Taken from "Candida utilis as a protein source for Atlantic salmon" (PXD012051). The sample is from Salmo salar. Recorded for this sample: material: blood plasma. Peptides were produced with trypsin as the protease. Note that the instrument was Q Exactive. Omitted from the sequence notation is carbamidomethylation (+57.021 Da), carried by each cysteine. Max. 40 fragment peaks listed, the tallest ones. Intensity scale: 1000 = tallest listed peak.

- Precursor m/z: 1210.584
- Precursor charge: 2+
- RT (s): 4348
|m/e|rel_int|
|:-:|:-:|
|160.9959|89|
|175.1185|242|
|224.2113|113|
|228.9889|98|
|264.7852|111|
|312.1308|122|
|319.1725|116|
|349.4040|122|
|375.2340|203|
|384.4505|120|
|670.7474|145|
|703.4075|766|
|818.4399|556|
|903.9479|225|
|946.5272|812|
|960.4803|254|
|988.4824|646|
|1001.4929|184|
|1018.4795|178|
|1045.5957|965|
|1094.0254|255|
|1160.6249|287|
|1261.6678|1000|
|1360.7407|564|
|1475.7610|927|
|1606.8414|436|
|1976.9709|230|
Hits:
#1 TDVEGPTNMDVTDVKDNTITVR (prob. 0.99)
Modifications: none
Order taken from the database: T1-E4, G5-M9, N17-I19, T20-V21
Peak annotations:
- y1, 175.1185
- y3, 375.2340
- y6, 703.4075
- y7, 818.4399
- y8, 946.5272
- y18^2+, 988.4824
- y9, 1045.5957
- y20-17^2+, 1094.0254
- y10, 1160.6249
- y11, 1261.6678
- y12, 1360.7407
- y13, 1475.7610